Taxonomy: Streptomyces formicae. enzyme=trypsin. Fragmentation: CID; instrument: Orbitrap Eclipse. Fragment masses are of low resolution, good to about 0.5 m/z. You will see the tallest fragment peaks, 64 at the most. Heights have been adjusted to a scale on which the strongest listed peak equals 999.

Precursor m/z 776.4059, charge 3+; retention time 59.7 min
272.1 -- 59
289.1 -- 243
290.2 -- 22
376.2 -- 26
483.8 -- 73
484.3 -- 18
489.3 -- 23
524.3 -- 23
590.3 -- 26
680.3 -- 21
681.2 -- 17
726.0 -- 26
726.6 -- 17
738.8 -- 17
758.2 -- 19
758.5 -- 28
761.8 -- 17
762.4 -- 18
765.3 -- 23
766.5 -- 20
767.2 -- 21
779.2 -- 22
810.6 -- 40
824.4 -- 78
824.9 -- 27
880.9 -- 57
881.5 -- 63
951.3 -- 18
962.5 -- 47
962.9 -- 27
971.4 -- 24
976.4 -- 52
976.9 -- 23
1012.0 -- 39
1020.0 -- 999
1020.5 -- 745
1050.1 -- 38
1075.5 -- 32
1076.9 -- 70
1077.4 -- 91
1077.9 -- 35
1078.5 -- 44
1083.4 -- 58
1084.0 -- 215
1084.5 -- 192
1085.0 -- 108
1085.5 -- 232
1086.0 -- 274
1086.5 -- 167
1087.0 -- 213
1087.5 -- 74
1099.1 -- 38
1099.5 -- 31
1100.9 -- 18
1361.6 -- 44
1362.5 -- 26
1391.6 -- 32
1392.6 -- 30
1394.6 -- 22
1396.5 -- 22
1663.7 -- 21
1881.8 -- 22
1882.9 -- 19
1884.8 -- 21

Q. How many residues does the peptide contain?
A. It contains 18 residues.

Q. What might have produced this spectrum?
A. (+304.21)-ALTGYRPANQGDVLYDNR
Confidence: confident

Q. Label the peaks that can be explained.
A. 272.1 is y_2-NH3; 289.1 is y_2; 376.2 is b_1; 483.8 is b_6++; 489.3 is b_2; 590.3 is b_3; 680.3 is y_5; 779.2 is y_6; 810.6 is b_5; 824.4 is b_13++; 880.9 is b_14++; 962.5 is b_15++; 976.4 is y_17++; 1020.0 is b_16++; 1077.4 is b_17++; 1361.6 is y_12; 1362.5 is y_12 isotope

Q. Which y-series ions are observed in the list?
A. y2, y5, y6, y12 and y17.